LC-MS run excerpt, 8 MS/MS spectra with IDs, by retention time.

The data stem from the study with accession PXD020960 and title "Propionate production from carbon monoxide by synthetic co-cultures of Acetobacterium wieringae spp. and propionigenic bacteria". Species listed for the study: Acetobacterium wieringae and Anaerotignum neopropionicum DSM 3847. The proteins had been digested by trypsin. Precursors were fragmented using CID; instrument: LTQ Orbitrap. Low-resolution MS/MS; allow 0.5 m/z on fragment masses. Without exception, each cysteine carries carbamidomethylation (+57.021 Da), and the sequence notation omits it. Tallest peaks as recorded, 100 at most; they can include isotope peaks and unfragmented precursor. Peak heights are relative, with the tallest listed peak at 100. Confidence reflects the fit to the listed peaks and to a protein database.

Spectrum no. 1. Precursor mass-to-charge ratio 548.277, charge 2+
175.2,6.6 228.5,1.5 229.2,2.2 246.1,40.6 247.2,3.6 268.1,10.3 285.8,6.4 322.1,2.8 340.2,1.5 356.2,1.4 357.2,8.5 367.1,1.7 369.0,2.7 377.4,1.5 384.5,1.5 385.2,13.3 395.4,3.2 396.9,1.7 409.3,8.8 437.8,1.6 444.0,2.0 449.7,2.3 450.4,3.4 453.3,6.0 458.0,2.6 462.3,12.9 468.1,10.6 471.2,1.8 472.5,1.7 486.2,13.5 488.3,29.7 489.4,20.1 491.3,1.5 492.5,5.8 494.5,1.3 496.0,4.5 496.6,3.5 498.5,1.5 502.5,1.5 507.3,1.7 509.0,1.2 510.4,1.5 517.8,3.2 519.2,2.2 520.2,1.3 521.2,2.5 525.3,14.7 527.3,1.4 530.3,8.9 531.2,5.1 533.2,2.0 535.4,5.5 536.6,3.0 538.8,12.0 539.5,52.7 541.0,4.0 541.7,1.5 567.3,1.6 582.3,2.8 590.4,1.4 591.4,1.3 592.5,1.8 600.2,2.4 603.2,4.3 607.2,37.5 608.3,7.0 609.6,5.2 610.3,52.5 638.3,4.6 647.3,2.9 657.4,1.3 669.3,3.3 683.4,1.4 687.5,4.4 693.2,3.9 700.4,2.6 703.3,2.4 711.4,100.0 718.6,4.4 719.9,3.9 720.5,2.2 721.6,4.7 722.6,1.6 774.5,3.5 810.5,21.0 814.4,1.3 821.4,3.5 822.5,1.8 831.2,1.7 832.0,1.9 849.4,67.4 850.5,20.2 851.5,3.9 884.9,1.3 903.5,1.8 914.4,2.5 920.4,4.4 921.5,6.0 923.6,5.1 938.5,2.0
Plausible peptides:
1. ATLVTGGSSM(+15.99)R, secure
Share of listed intensity explained: 44%
Explained peaks: 175.2 = y1 | 322.1 = y2 | 409.3 = y3 | 610.3 = y6 | 711.4 = y7 | 810.5 = y8 | 923.6 = y9 | 462.3 = y9²⁺ | 385.2 = b4 | 486.2 = b5 | 600.2 = b7 | 687.5 = b8 | 774.5 = b9 | 921.5 = b10 | 268.1 = b3-H2O | 525.3 = b6-H2O | 582.3 = b7-H2O | 669.3 = b8-H2O | 357.2 = a4 | 539.5 = precursor-H2O²⁺

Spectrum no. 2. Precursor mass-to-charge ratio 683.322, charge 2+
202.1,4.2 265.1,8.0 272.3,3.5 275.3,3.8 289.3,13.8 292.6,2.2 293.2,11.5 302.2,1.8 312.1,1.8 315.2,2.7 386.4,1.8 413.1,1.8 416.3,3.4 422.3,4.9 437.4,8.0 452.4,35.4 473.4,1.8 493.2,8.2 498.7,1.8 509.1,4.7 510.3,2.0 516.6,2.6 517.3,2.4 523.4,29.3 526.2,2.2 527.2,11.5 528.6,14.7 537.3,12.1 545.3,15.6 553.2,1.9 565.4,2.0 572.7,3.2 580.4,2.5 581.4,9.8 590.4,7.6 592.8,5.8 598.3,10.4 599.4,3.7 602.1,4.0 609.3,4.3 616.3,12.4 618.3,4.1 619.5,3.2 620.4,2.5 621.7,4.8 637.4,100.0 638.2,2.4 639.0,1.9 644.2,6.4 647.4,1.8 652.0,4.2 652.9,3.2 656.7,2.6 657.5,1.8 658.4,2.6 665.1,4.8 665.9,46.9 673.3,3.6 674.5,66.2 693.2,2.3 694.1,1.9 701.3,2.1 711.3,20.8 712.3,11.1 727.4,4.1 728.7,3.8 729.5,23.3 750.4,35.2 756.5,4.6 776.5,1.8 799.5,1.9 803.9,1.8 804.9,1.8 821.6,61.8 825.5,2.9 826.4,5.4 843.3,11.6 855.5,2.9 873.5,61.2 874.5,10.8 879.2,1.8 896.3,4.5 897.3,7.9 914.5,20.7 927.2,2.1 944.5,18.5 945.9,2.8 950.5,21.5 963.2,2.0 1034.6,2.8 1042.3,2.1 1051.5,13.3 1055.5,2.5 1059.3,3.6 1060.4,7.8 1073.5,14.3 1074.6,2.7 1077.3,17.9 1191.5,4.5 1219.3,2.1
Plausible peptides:
1. ADQTEAINAYNR, secure
Share of listed intensity explained: 56%
Explained peaks: 289.3 = y2 | 452.4 = y3 | 523.4 = y4 | 637.4 = y5 | 750.4 = y6 | 821.6 = y7 | 950.5 = y8 | 1051.5 = y9 | 590.4 = y10²⁺ | 315.2 = b3 | 416.3 = b4 | 545.3 = b5 | 616.3 = b6 | 729.5 = b7 | 914.5 = b9 | 1191.5 = b11 | 1034.6 = y9-NH3 | 581.4 = y10-H2O²⁺ | 527.2 = b5-H2O | 598.3 = b6-H2O | 711.3 = b7-H2O | 825.5 = b8-H2O | 826.4 = b8-NH3 | 517.3 = a5 | 674.5 = precursor-H2O²⁺ | 638.2 = y5+i | 712.3 = b7-H2O+i

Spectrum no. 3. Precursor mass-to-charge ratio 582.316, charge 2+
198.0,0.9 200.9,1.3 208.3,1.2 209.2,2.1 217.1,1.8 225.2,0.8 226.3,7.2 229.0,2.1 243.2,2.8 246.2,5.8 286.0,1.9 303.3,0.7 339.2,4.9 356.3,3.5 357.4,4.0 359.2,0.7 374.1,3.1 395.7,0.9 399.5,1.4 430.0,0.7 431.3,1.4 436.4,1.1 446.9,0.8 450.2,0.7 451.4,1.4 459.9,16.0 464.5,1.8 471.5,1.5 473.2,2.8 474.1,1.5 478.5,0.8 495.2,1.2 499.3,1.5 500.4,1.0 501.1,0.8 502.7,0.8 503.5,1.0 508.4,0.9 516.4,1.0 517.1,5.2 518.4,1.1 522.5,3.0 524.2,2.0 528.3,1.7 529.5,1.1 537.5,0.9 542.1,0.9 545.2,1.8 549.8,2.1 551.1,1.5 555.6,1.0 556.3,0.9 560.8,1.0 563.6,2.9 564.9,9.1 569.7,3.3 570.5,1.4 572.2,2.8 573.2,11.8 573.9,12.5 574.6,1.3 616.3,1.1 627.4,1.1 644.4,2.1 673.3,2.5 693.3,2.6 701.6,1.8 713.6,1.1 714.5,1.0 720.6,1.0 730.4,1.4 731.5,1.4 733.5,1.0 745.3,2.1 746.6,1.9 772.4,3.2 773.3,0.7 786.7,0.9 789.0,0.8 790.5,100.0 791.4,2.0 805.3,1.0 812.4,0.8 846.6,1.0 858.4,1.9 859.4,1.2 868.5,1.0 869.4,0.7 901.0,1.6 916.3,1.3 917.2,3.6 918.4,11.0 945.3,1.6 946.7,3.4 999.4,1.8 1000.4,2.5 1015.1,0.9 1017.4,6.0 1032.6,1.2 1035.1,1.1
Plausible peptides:
1. MNKPGNYLVK, secure
Share of listed intensity explained: 53%
Explained peaks: 522.5 = y4 | 693.3 = y6 | 790.5 = y7 | 517.1 = y9²⁺ | 374.1 = b3 | 1017.4 = b9 | 772.4 = y7-H2O | 229.0 = b2-NH3 | 356.3 = b3-H2O | 1000.4 = b9-NH3 | 459.9 = y8²⁺ or b8²⁺ | 918.4 = y8 or b8 | 573.2 = precursor-H2O²⁺ | 773.3 = y7-H2O+i | 791.4 = y7+i

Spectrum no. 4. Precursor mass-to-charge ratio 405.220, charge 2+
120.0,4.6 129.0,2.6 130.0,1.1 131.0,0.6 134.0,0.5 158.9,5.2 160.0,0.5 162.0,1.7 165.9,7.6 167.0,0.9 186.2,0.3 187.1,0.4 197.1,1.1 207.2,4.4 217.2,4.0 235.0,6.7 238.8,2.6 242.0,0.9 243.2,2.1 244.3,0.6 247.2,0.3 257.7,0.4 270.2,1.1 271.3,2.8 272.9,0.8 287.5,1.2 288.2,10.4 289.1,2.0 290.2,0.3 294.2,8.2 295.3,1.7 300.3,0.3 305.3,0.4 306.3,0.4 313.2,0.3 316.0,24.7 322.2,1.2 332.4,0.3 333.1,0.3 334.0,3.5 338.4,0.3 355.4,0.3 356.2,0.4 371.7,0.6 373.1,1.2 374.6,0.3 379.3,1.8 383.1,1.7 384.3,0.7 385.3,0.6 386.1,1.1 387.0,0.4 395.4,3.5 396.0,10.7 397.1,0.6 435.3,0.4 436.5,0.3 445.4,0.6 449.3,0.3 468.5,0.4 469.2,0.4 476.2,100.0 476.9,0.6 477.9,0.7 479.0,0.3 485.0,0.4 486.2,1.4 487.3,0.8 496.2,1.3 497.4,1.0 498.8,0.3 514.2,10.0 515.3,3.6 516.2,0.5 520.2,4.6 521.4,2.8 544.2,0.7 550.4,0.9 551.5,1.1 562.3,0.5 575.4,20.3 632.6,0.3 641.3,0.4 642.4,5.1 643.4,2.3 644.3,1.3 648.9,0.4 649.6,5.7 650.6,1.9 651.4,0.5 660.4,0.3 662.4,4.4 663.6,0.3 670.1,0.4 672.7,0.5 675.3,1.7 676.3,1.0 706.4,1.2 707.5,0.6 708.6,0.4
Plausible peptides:
1. FSVPGFR, secure
Share of listed intensity explained: 61%
Explained peaks: 476.2 = y4 | 238.8 = y4²⁺ | 575.4 = y5 | 288.2 = y5²⁺ | 662.4 = y6 | 235.0 = b2 | 334.0 = b3 | 217.2 = b2-H2O | 316.0 = b3-H2O | 207.2 = a2 | 396.0 = precursor-H2O²⁺ | 663.6 = y6+i

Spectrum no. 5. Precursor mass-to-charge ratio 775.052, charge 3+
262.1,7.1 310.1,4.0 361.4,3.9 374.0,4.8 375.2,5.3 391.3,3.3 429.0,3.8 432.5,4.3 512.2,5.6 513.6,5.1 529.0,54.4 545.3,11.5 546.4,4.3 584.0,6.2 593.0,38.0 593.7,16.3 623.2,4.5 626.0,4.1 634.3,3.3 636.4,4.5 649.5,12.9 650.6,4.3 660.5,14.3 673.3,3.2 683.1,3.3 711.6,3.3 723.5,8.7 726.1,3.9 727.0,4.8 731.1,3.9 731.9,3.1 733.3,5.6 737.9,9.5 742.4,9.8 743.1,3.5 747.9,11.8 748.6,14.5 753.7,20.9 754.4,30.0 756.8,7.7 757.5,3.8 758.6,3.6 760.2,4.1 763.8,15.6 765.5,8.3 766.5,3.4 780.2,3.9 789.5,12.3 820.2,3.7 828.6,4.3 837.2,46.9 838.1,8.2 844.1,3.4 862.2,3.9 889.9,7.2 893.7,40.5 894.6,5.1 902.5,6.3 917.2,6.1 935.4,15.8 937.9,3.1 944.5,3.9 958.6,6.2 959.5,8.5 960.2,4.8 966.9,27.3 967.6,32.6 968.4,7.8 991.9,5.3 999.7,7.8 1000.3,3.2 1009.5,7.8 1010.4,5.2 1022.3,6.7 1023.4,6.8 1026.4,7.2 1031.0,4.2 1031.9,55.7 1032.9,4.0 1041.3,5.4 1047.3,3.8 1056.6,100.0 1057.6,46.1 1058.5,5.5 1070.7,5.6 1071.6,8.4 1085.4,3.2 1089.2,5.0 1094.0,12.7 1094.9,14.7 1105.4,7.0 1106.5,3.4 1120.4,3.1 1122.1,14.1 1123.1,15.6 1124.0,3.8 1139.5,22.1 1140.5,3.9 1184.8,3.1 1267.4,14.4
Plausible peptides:
1. M(+15.99)NEM(+15.99)INNFLKPGLEDLAVSR, secure
Share of listed intensity explained: 50%
Explained peaks: 361.4 = y3 | 545.3 = y5 | 660.5 = y6 | 789.5 = y7 | 902.5 = y8 | 959.5 = y9 | 1056.6 = y10 | 529.0 = y10²⁺ | 1184.8 = y11 | 593.0 = y11²⁺ | 649.5 = y12²⁺ | 837.2 = y15²⁺ | 893.7 = y16²⁺ | 966.9 = y17²⁺ | 391.3 = b3 | 765.5 = b6 | 1026.4 = b8 | 1139.5 = b9 | 1267.4 = b10 | 1031.9 = y18²⁺ or b18²⁺ | 546.4 = y5+i | 766.5 = b6+i | 1057.6 = y10+i | 1140.5 = b9+i

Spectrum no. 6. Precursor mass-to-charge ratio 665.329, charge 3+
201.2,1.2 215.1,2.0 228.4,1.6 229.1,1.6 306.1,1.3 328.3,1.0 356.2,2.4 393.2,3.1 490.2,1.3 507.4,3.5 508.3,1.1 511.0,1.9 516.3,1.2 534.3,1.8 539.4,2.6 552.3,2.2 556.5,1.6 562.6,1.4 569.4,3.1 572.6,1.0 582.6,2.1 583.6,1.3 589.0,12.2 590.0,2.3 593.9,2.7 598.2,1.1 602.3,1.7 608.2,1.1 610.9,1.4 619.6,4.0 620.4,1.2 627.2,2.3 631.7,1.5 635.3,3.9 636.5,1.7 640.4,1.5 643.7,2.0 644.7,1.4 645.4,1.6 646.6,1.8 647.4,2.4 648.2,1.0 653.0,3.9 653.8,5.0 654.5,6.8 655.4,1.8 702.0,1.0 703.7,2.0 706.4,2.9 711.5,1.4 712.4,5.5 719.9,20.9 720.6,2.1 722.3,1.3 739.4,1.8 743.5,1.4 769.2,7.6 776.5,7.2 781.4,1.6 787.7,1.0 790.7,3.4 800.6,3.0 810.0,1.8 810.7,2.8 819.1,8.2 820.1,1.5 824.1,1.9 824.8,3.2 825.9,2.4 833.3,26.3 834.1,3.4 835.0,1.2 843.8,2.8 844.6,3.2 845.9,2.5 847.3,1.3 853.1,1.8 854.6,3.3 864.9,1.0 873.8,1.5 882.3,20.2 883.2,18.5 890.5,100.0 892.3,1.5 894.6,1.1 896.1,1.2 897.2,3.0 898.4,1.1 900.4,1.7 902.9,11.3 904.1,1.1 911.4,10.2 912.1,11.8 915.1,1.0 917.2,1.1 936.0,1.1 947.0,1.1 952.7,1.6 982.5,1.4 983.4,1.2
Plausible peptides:
1. TLNNLMEAFAGESQANRK, probable
Share of listed intensity explained: 38%
Explained peaks: 654.5 = y12²⁺ | 719.9 = y13²⁺ | 776.5 = y14²⁺ | 833.3 = y15²⁺ | 890.5 = y16²⁺ | 215.1 = b2 | 539.4 = b5-NH3

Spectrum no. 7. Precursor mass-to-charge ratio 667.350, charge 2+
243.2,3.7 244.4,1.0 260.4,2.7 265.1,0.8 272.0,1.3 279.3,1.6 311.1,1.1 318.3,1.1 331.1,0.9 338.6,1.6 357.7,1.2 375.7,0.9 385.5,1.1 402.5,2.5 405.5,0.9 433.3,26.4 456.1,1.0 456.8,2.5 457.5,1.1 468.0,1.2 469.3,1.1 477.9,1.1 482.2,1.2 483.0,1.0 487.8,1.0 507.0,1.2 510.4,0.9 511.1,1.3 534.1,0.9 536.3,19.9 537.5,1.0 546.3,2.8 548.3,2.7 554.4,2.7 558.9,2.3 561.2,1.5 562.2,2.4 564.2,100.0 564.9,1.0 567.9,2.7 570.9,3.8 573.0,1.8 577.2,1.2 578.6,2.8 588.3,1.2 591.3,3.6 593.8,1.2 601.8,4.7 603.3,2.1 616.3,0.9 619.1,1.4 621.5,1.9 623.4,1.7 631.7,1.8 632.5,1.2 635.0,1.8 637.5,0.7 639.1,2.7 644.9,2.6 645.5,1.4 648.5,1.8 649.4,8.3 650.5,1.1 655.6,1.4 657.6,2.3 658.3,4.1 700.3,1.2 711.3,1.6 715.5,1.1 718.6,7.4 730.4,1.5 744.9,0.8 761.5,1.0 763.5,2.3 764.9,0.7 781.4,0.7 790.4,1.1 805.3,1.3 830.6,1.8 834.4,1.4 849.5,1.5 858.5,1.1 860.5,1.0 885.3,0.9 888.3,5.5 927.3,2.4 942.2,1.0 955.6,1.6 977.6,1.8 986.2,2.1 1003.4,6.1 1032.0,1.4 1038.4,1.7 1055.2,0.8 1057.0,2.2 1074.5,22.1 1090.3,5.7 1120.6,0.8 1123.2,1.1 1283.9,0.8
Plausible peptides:
1. MQADGIFDVLPK, probable
Share of listed intensity explained: 14%
Explained peaks: 888.3 = y8 | 1003.4 = y9 | 1074.5 = y10 | 601.8 = y11²⁺ | 1090.3 = b10 | 658.3 = precursor-H2O²⁺

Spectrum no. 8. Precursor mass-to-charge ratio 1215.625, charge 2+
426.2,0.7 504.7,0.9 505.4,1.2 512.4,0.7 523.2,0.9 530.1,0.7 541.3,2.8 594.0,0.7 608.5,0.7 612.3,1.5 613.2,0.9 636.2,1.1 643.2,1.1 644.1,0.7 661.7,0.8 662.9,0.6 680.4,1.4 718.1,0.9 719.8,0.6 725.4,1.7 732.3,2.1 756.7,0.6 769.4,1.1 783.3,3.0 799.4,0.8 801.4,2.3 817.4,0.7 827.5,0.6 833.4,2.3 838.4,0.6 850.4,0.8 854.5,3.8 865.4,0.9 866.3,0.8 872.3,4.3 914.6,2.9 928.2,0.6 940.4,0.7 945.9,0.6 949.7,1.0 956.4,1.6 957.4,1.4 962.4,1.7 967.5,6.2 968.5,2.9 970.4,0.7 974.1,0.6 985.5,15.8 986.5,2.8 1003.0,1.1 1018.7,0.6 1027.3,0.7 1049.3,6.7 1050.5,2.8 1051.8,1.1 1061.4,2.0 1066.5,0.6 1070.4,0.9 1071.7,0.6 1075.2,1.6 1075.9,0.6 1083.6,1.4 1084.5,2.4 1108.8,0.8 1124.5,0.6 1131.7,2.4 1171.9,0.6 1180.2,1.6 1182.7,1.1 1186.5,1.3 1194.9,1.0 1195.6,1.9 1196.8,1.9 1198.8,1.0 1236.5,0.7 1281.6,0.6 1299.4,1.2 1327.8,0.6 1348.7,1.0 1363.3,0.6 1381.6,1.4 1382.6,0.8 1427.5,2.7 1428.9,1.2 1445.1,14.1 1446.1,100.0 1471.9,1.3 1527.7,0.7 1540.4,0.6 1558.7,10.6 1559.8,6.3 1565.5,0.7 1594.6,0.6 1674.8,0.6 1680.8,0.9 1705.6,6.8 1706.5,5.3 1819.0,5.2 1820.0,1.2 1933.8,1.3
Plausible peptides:
1. APGGITDLFIPIWSETGGQDDLK, probable
Share of listed intensity explained: 62%
Explained peaks: 732.3 = y7 | 833.4 = y8 | 1049.3 = y10 | 1446.1 = y13 | 1558.7 = y14 | 1705.6 = y15 | 1819.0 = y16 | 1131.7 = y21²⁺ | 872.3 = b9 | 985.5 = b10 | 1427.5 = y13-H2O | 854.5 = b9-H2O | 986.5 = b10+i | 1559.8 = y14+i | 1706.5 = y15+i | 1820.0 = y16+i